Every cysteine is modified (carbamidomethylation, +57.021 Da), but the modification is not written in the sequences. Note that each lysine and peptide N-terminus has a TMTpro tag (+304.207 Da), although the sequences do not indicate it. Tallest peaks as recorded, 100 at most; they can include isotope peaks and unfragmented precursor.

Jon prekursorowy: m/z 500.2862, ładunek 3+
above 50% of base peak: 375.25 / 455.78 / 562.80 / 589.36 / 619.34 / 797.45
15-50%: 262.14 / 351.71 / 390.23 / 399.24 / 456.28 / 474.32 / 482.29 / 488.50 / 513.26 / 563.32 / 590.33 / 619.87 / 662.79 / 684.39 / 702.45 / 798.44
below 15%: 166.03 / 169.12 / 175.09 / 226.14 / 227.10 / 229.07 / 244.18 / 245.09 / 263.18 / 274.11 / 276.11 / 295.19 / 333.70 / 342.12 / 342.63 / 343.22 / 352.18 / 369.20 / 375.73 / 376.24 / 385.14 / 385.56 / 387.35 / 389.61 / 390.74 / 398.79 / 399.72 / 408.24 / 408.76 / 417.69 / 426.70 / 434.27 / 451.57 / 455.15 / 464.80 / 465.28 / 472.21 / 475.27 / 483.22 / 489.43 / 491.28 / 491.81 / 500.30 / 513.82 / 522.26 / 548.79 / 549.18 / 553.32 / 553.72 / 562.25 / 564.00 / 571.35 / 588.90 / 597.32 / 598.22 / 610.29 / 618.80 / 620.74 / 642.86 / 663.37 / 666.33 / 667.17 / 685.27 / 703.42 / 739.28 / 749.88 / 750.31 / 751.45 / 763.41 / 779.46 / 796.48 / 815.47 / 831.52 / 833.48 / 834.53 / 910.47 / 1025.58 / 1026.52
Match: EYSLLDVLSR
Estimated confidence: 99%
PTMs: only the fixed ones | Chemical formula: C61[13C]7H112N14[15N]2O21 | Calculated monoisotopic mass: 1497.8363 Da | Error: +0.3 ppm | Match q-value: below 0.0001 | Precursor neutral mass: 1497.837 Da
Peak assignments: 175.09 y1, 262.14 y2, 351.71 y6^2+, 375.25 y3, 399.24 y7-18^2+ or b4^2+, 408.24 y7^2+, 434.27 b1, 455.78 b5^2+, 474.32 y4, 475.27 y4 isotope, 513.26 b6^2+, 562.80 b7^2+, 571.35 y5-18, 589.36 y5, 590.33 y5 isotope, 597.32 b2, 598.22 b2 isotope, 619.34 b8^2+, 662.79 b9^2+, 666.33 b3-18, 667.17 b3-18 isotope, 684.39 b3, 685.27 b3 isotope, 702.45 y6, 703.42 y6 isotope, 797.45 b4, 798.44 b4 isotope, 815.47 y7, 1025.58 b6, 1026.52 b6 isotope

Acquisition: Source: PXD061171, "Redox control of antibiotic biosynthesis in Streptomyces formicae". The sample was taken from Streptomyces formicae. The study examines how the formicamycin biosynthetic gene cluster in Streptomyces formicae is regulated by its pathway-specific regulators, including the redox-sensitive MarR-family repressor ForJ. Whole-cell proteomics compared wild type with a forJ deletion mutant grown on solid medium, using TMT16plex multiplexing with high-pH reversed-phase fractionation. Proteolytic enzyme: trypsin. The instrument was Orbitrap Eclipse, and the fragmentation method was CID. Fragment masses are of low resolution, good to about 0.5 m/z.